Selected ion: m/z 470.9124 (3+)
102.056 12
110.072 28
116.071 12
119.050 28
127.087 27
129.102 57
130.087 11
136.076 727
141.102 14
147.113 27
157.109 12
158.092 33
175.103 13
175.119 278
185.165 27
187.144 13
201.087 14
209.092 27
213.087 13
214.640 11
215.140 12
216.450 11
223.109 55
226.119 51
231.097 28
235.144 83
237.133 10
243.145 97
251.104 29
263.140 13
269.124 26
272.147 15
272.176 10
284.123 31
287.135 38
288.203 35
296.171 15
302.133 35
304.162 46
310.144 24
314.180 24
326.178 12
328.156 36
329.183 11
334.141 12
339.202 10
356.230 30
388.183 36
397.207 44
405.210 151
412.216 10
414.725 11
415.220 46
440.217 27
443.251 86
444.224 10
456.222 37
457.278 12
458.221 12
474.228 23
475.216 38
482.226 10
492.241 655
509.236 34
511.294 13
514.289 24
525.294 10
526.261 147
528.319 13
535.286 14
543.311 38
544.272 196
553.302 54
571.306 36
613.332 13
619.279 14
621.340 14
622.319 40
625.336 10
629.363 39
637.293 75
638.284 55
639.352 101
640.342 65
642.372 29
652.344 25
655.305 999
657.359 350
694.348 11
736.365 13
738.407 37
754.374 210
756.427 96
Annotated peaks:
175.119,y1
304.162,y2
405.210,y3
492.241,y4
655.305,y5
328.156,y5^2
754.374,y6
243.145,b2
314.180,b3
544.272,b5
657.359,b6
329.183,b6^2
756.427,b7
157.109,y1-18
158.092,y1-17
287.135,y2-17
388.183,y3-17
474.228,y4-18
475.216,y4-17
637.293,y5-18
638.284,y5-17
736.365,y6-18
226.119,b2-17
296.171,b3-18
526.261,b5-18
639.352,b6-18
738.407,b7-18
629.363,a6
187.144,int(TL-28)
201.087,int(AE)
213.087,int(ET-18)
215.140,int(TL)
223.109,int(YS-28)
231.097,int(ET)
235.144,int(VY-28)
251.104,int(YS)
263.140,int(VY)
284.123,int(AET-18)
302.133,int(AET)
415.220,int(AETL)
443.251,int(ETLV)
102.056,imm(E)
136.076,imm(Y)
Putative IDs:
1. NKAETLVYSTER, 0.99
Mods: none
Elemental formula: C60H99N17O22
Share of listed intensity explained: 82%
Bonds covered: 9 of 11
Species: Frankia alni
Observed mass: 1409.715 Da
Order taken from the database: N1-K2, E4-T5

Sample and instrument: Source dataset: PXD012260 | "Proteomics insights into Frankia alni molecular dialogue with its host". organism=Frankia alni ACN14a. Recorded for this sample: strain: ACN14a. The digestion used trypsin. Measurements were performed with Q Exactive as the instrument.